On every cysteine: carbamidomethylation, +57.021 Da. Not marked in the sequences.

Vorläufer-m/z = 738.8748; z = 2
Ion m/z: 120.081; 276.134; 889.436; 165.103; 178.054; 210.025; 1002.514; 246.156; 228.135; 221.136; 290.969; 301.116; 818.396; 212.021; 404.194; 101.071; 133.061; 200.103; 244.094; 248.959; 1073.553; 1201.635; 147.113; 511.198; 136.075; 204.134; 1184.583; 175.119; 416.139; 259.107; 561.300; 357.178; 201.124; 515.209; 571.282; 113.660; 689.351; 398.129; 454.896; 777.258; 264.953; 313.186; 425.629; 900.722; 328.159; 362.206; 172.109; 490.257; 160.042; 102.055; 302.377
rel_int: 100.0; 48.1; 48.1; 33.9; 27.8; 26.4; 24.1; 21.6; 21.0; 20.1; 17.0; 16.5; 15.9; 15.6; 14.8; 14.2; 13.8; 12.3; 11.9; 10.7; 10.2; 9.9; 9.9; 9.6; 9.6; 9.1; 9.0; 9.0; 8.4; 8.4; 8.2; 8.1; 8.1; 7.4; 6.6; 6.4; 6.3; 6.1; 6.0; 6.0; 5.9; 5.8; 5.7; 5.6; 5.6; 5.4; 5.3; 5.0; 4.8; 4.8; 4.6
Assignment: FQQALAEQAQSAGK
Estimated probability: 0.99
Molecular formula: C63H101N19O22; Error: -1.2 ppm; Matched intensity: 53%; Bond coverage: 11 of 13; Observed mass: 1475.735 Da
Ions assigned:
101.071 → imm. Q
102.055 → imm. E
120.081 → imm. F
147.113 → y1
172.109 → internal QA-CO
200.103 → internal QA
204.134 → y2
259.107 → b2-NH3
276.134 → b2
313.186 → internal QAL
328.159 → internal QQA
362.206 → y4
404.194 → b3
490.257 → y5
561.300 → y6
571.282 → b5-NH3
689.351 → y7
818.396 → y8
889.436 → y9
1002.514 → y10
1073.553 → y11
1184.583 → b11-H2O
1201.635 → y12

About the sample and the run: Digestion protease: trypsin. Measurements were performed with Orbitrap Fusion as the instrument. Fragments with a clear isotope pattern were recalculated as singly charged ions.